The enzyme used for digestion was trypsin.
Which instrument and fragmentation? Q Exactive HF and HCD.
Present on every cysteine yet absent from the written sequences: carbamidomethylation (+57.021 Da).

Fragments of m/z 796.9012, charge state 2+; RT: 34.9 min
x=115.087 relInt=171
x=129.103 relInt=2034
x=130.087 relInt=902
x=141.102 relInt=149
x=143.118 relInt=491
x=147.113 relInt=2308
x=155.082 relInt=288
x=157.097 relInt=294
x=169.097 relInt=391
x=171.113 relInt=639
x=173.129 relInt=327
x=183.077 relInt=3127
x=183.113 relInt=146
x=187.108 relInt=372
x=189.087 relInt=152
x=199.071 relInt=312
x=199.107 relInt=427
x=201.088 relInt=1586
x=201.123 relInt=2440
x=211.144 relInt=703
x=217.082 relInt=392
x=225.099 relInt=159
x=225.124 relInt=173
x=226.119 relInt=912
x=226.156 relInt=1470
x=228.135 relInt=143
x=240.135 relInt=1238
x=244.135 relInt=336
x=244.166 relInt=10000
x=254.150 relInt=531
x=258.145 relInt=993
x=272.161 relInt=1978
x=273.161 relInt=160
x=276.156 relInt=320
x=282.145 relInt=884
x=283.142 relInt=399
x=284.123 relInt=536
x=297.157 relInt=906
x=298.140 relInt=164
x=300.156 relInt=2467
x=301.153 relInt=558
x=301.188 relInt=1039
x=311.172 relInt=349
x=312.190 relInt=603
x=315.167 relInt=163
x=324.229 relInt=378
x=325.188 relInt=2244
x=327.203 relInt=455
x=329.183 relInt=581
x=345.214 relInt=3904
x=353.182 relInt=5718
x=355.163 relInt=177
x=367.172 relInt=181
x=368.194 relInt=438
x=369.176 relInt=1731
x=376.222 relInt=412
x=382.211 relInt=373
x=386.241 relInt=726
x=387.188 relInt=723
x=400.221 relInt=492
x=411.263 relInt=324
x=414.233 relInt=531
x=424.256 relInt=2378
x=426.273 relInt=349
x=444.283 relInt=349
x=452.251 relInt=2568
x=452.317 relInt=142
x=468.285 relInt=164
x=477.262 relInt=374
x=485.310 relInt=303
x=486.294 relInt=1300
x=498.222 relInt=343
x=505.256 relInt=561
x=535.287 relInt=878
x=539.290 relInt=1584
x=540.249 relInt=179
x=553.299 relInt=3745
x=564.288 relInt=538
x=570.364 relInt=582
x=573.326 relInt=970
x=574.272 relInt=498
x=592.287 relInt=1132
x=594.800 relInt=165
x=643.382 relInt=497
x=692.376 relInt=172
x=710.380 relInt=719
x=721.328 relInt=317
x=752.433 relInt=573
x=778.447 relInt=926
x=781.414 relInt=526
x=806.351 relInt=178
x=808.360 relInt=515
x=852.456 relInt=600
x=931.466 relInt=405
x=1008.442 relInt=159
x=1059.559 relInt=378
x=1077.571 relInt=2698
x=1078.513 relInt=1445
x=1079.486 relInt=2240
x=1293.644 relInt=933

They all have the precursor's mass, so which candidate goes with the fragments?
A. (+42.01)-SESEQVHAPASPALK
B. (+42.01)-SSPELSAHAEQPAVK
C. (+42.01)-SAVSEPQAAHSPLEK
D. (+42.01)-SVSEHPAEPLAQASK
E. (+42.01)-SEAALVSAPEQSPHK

Choose C, (+42.01)-SAVSEPQAAHSPLEK.

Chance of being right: 99%
Interpreted peaks:
- b2-H2O, 183.077
- y10, 1077.571
- b3, 300.156
- y1, 147.113
- y1-H2O, 129.103
- a3, 272.161
- b4-H2O, 369.176
- b2, 201.088
- y10 2+, 539.290
- y4, 486.294
- internal PQAAHS, 592.287
- y2-H2O, 258.145
- y5, 573.326
- y12, 1293.644
- internal PQA, 297.157
- y1-NH3, 130.087
- b3-H2O, 282.145
- b4, 387.188
- y6, 710.380
- y8, 852.456
- internal PQAAH, 505.256
- y7, 781.414
- internal PQAA, 368.194
- y10-H2O, 1059.559
- y7-H2O 2+, 382.211
- b5-H2O, 498.222
- y2, 276.156
- internal AAHS, 367.172
- internal EPQ, 355.163
- y6-H2O, 692.376
- y11-H2O 2+, 594.800
- y4-H2O, 468.285